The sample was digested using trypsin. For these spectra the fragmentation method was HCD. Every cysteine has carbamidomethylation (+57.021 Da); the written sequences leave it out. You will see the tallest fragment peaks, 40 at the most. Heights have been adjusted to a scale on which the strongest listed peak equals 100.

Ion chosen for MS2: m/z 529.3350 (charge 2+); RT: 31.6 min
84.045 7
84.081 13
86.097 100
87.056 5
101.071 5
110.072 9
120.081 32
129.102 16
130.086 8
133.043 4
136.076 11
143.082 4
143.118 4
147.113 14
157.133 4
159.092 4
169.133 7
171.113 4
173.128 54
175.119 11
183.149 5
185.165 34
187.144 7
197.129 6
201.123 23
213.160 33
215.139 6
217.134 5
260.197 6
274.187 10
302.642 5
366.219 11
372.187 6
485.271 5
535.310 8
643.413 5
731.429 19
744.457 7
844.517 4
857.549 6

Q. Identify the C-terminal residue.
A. Lysine, symbol K.

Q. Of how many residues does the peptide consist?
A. 10 amino acid residues.

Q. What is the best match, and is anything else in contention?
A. SILTAQAIIK
Assignment confidence: 99%

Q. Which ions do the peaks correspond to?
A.
147.113 y_1
260.197 y_2
643.413 y_6
744.457 y_7
857.549 y_8
201.123 b_2
129.102 y_1-18
130.086 y_1-17
173.128 a_2
187.144 int(LT-28)
197.129 int(LT-18)
215.139 int(LT)
372.187 int(TAQA)
84.045 imm Q-17
84.081 imm K-17
86.097 imm L/I
101.071 imm Q

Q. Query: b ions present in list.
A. b2.

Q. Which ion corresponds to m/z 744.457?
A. m/z 744.457 corresponds to y_7, i.e. the last 7 residues (TAQAIIK), charge 1+.

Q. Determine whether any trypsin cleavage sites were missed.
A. It has none.

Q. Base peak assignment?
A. Ion imm L/I is the peak at m/z 86.097: the immonium ion of leucine or isoleucine.